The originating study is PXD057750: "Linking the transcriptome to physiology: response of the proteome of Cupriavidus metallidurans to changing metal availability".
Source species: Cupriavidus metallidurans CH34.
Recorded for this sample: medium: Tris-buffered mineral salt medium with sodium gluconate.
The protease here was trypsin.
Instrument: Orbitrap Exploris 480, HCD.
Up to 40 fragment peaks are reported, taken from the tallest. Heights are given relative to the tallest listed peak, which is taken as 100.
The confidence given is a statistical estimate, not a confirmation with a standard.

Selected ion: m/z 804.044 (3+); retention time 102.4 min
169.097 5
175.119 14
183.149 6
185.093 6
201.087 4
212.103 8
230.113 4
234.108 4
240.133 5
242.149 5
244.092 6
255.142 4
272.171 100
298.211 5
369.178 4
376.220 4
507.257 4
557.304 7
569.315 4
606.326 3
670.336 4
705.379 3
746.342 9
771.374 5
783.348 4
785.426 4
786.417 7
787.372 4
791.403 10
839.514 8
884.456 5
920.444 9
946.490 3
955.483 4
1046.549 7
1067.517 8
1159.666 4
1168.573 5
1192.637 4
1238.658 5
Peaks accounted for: 169.10: int. AP, 175.12: y1, 185.09: b2-H2O, 201.09: int. AE, 212.10: int. TQ-H2O, 230.11: int. TQ, 240.13: int. APA, 244.09: int. QD, 255.14: y2-NH3, 272.17: y2, 369.18: int. PAAE, 557.30: y5, 791.40: y7, 920.44: y8, 1067.52: y9, 1168.57: y10
Possible sequences:
1. TTTQDQAPAAEQTFESFGLDPR	90%
Formula: C103H156N28O39; Explained intensity: 64%; From protein: DEAD-box ATP-dependent RNA helicase RhpA (rhlE, Q1LK67); Cleavage: one end was not made by the enzyme; Stretches of unproven order: T1-Q12, S16-F17, G18-D20